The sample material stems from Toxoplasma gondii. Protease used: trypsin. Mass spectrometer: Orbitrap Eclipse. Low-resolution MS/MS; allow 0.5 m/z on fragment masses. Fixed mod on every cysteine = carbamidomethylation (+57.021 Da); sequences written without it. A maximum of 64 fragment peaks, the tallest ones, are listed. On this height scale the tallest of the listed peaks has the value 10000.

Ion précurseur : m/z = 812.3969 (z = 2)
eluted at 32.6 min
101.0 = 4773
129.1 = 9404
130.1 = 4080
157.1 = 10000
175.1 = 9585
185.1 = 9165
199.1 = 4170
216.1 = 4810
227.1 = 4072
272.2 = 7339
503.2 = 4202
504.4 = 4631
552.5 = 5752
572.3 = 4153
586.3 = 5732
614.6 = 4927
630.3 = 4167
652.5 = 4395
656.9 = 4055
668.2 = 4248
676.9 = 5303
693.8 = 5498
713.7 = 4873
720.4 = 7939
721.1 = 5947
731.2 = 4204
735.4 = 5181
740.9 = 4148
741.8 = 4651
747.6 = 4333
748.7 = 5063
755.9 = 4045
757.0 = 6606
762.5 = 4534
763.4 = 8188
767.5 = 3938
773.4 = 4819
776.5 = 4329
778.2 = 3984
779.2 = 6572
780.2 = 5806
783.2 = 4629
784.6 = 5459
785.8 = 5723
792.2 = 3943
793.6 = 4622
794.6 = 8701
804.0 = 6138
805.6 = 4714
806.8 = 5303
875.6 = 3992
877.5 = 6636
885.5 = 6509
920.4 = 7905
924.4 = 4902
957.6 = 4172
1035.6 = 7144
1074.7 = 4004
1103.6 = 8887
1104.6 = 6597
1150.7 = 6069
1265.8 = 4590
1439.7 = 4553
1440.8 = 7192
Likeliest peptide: IASSDDDANFEALKK
Assignment confidence: 0.99
Theoretical neutral mass: 1622.7788 Da
Share of listed intensity explained: 25%
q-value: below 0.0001
Fragment annotation:
- y1-H2O+, 129.1
- a2+, 157.1
- b2+, 185.1
- b3+, 272.2
- y12++, 676.9
- y13++, 720.4
- y6+, 735.4
- y14++, 755.9
- y8+, 920.4
- y9+, 1035.6
- y10+, 1150.7
- y11+, 1265.8
- y13+, 1439.7